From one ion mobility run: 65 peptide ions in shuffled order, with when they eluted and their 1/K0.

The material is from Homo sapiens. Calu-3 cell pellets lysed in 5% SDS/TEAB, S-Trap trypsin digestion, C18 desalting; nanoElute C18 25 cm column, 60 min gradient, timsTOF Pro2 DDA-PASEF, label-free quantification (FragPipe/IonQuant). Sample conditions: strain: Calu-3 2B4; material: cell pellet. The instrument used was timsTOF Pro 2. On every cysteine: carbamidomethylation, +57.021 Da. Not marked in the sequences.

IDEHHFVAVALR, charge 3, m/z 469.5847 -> 1/K0 0.844, RT 28.6 min
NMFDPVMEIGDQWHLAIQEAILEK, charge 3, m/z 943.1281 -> 1/K0 1.004, RT 56.5 min
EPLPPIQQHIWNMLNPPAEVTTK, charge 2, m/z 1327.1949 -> 1/K0 1.372, RT 48.2 min
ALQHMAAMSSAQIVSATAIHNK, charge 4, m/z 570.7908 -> 1/K0 0.873, RT 31.5 min
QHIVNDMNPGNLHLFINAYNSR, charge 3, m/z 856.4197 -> 1/K0 0.991, RT 40.4 min
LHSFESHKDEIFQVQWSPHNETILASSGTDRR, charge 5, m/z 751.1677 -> 1/K0 0.999, RT 35.4 min
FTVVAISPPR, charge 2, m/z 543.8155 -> 1/K0 0.916, RT 36.5 min
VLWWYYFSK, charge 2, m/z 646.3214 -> 1/K0 0.945, RT 50.1 min
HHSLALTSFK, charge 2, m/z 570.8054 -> 1/K0 0.885, RT 17.7 min
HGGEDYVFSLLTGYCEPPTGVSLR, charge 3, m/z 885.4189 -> 1/K0 0.974, RT 50.2 min
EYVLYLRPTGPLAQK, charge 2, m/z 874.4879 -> 1/K0 1.124, RT 38.3 min
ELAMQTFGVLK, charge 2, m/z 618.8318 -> 1/K0 0.937, RT 41.6 min
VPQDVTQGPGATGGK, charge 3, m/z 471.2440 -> 1/K0 0.761, RT 31.4 min
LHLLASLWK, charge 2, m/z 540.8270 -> 1/K0 0.878, RT 39.7 min
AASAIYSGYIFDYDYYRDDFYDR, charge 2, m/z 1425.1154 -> 1/K0 1.427, RT 48.0 min
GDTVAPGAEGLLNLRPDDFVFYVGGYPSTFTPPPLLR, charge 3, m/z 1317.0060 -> 1/K0 1.189, RT 56.9 min
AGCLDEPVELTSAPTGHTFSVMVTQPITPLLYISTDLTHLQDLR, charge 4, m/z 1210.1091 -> 1/K0 1.236, RT 57.0 min
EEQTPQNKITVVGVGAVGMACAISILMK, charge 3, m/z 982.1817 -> 1/K0 1.237, RT 54.0 min
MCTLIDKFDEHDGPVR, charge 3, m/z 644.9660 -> 1/K0 0.881, RT 32.4 min
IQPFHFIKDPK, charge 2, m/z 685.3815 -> 1/K0 1.001, RT 26.9 min
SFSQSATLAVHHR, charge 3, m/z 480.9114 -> 1/K0 0.759, RT 15.0 min
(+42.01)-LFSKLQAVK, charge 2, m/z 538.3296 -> 1/K0 0.871, RT 25.9 min
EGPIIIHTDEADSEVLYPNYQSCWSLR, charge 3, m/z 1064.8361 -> 1/K0 1.065, RT 45.5 min
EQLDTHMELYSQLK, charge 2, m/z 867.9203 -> 1/K0 1.112, RT 34.5 min
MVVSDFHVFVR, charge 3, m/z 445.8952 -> 1/K0 0.802, RT 38.7 min
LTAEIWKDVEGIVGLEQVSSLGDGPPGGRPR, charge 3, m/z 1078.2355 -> 1/K0 1.235, RT 51.3 min
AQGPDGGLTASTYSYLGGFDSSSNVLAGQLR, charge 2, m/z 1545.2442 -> 1/K0 1.438, RT 49.2 min
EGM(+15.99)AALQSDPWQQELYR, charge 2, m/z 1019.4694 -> 1/K0 1.164, RT 39.5 min
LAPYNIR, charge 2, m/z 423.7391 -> 1/K0 0.796, RT 22.1 min
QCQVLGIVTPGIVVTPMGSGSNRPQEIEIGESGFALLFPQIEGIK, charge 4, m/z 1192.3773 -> 1/K0 1.365, RT 56.5 min
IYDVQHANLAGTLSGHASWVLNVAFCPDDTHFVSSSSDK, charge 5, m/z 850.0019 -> 1/K0 1.054, RT 48.2 min
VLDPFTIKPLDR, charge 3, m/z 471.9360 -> 1/K0 0.810, RT 40.7 min
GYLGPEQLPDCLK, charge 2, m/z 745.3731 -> 1/K0 1.025, RT 38.7 min
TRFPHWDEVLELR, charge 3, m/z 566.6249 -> 1/K0 0.877, RT 40.4 min
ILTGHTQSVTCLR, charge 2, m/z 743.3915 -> 1/K0 1.005, RT 21.0 min
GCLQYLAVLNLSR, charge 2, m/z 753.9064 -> 1/K0 1.037, RT 46.8 min
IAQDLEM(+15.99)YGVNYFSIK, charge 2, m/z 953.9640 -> 1/K0 1.169, RT 44.7 min
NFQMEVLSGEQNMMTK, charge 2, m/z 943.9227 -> 1/K0 1.202, RT 41.3 min
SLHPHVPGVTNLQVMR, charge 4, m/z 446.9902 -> 1/K0 0.829, RT 31.3 min
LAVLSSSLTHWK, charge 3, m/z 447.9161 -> 1/K0 0.793, RT 36.2 min
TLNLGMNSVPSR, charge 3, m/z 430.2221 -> 1/K0 0.721, RT 36.9 min
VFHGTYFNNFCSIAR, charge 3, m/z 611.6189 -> 1/K0 0.849, RT 36.8 min
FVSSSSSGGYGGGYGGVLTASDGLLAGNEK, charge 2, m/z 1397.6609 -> 1/K0 1.385, RT 49.2 min
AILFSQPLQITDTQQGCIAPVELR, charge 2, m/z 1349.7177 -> 1/K0 1.356, RT 50.0 min
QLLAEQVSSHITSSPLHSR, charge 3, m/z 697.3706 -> 1/K0 0.974, RT 32.1 min
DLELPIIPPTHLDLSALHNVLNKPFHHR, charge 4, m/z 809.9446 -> 1/K0 1.028, RT 48.9 min
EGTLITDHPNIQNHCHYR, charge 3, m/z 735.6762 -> 1/K0 0.912, RT 19.5 min
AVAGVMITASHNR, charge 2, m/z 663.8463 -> 1/K0 0.989, RT 19.0 min
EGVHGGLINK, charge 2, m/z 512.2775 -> 1/K0 0.828, RT 12.5 min
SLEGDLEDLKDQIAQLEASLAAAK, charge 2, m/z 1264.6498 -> 1/K0 1.390, RT 57.2 min
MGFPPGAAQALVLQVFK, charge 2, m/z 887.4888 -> 1/K0 1.096, RT 53.9 min
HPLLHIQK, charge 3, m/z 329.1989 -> 1/K0 0.710, RT 12.0 min
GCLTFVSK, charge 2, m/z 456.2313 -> 1/K0 0.787, RT 23.5 min
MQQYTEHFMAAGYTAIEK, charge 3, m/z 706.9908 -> 1/K0 0.966, RT 36.1 min
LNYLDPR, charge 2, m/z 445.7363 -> 1/K0 0.821, RT 25.2 min
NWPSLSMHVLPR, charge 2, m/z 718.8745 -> 1/K0 1.032, RT 39.6 min
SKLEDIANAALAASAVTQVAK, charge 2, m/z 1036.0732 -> 1/K0 1.239, RT 45.3 min
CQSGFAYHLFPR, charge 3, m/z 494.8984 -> 1/K0 0.842, RT 34.4 min
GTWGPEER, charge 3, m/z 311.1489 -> 1/K0 0.673, RT 9.8 min
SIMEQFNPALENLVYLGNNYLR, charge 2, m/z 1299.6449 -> 1/K0 1.320, RT 55.1 min
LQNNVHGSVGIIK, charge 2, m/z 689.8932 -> 1/K0 0.953, RT 20.0 min
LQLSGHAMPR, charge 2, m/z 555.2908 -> 1/K0 0.877, RT 18.8 min
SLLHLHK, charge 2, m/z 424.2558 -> 1/K0 0.776, RT 11.5 min
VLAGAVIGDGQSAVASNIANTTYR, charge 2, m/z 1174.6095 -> 1/K0 1.320, RT 40.9 min
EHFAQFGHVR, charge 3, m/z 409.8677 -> 1/K0 0.734, RT 15.6 min